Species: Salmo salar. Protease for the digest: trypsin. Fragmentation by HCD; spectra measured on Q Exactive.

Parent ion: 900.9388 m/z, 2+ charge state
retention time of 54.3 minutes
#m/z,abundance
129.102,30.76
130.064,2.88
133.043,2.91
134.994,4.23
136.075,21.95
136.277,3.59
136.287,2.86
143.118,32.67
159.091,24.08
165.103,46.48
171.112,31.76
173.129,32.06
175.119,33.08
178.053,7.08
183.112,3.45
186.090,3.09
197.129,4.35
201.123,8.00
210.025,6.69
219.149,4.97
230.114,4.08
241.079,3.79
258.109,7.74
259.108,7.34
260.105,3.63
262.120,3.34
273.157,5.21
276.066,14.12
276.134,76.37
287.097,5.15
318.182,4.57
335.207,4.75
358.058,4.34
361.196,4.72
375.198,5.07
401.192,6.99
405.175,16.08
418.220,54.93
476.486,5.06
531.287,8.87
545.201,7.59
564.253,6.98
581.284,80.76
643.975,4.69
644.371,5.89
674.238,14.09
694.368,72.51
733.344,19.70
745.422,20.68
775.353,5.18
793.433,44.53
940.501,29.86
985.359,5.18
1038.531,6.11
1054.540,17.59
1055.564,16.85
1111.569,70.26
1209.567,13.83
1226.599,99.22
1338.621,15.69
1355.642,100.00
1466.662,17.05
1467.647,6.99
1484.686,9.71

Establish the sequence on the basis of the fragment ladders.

Neutral mass 1799.863 Da (precursor m/z 900.9388, 2+).

y series, read from the C-terminus, beginning at water plus a proton (19.018):
y1 175.119: +156.101 = R
y2 361.196: +186.077 = W
y3 418.220: +57.024 = G
y4 581.284: +163.064 = Y
y5 694.368: +113.084 = L/I
y6 793.433: +99.065 = V
y7 940.501: +147.068 = F
y8 1054.540: +114.039 = N
y9 1111.569: +57.029 = G
y10 1226.599: +115.030 = D
y11 1355.642: +129.043 = E
MH+ - last y ion: 445.23 = a stretch of undetermined residues

b ladder from the N-terminus, baseline proton = 1.007:
b2 171.112: +170.105 = a gap that may be A + V, or G + L/I (this step gives no order)
b3 318.182: +147.070 = F

b 318.182 plus y 1355.642 differs from the neutral mass plus two protons by 128.05 = Q

So far the sequence reads [170.105 Da]FQEDGNFVLYGWR, with masses in place of the unread parts. L is written for L/I.

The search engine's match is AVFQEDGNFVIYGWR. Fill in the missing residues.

170.105 Da is AV, whose residues add up to 170.106.
Its calculated mass is 1799.863 Da, and the precursor gives 1799.863.

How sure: almost certain, 99%
Identified fragments: 136.075 (imm Y), 143.118 (a2), 159.091 (imm W), 171.112 (b2), 175.119 (y1), 230.114 (int(QE-CO)), 258.109 (int(QE)), 262.120 (int(NF)), 276.134 (int(FQ)), 287.097 (int(DGN)), 318.182 (b3), 361.196 (y2), 401.192 (y3-NH3), 405.175 (int(FQE)), 418.220 (y3), 564.253 (y4-NH3), 581.284 (y4), 694.368 (y5), 733.344 (y12-H2O(2+)), 793.433 (y6), 940.501 (y7), 1054.540 (y8), 1111.569 (y9), 1209.567 (y10-NH3), 1226.599 (y10), 1338.621 (y11-NH3), 1355.642 (y11), 1466.662 (y12-NH3)